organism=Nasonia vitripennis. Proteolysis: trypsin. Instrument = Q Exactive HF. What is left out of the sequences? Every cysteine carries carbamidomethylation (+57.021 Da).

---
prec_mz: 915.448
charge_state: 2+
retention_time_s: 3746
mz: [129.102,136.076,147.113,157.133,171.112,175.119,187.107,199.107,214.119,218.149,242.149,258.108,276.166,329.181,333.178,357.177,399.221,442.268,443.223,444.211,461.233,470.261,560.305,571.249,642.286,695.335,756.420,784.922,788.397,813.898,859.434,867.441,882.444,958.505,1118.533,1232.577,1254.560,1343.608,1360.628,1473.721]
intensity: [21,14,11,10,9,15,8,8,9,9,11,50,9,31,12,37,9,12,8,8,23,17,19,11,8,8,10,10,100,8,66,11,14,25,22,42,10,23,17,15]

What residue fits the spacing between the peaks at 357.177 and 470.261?
Between the peaks lies a gap of 113.084, matching leucine or isoleucine (L/I), for which the residue mass is 113.084.

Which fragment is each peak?
147.113 -> y1; 218.149 -> y2; 333.178 -> y3; 461.233 -> y4; 560.305 -> y5; 788.397 -> y7; 859.434 -> y8; 958.505 -> y9; 1118.533 -> y10; 1232.577 -> y11; 1360.628 -> y12; 1473.721 -> y13; 258.108 -> b3; 357.177 -> b4; 470.261 -> b5; 129.102 -> y1-H2O; 443.223 -> y4-H2O; 444.211 -> y4-NH3; 1343.608 -> y12-NH3; 695.335 -> b7-NH3; 329.181 -> a4; 442.268 -> a5; 171.112 -> int(VA); 242.149 -> int(LQ); 399.221 -> int(ADVL)

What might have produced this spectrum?
AADVLQNCVAPMVQDAK
Match confidence: almost certain
Other candidates: -

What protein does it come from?
Vinculin (A0A7M7QK95), residues 707 to 723; the same sequence is also encoded elsewhere (other genes: 8).

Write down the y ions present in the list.
y1, y2, y3, y4, y5, y7, y8, y9, y10, y11, y12 and y13.